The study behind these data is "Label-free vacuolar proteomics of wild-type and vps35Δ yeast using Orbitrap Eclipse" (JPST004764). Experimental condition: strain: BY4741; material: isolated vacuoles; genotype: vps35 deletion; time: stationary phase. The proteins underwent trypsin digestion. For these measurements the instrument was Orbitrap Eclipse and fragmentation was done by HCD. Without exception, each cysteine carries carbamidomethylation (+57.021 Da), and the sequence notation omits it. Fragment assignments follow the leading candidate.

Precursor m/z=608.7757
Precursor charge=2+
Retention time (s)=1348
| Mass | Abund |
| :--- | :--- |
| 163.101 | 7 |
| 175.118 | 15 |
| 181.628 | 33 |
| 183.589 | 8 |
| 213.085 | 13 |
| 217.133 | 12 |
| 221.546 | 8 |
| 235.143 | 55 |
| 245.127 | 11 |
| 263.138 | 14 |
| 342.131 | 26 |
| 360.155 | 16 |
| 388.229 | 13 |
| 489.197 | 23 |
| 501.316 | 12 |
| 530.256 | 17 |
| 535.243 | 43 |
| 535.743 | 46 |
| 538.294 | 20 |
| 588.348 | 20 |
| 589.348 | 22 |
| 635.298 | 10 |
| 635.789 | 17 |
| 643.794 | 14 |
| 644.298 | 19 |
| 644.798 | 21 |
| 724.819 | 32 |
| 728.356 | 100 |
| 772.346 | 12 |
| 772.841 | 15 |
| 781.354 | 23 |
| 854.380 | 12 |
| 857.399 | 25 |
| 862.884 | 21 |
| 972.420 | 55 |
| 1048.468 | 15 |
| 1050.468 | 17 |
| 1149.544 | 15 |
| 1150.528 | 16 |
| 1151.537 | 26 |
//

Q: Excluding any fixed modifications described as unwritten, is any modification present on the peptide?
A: No, none.

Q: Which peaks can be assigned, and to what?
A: 175.118 [y1], 530.256 [y4], 728.356 [y6], 857.399 [y7], 972.420 [y8], 535.243 [y9²⁺], 245.127 [b2], 360.155 [b3], 489.197 [b4], 217.133 [a2], 342.131 [internal PDE], 535.743 [y9²⁺ iso1]

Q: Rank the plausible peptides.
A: FPDEPTPEER
Posterior probability: 99%

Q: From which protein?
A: FAD-linked sulfhydryl oxidase ERV2 (ERV2, Q12284), residues 96 to 105.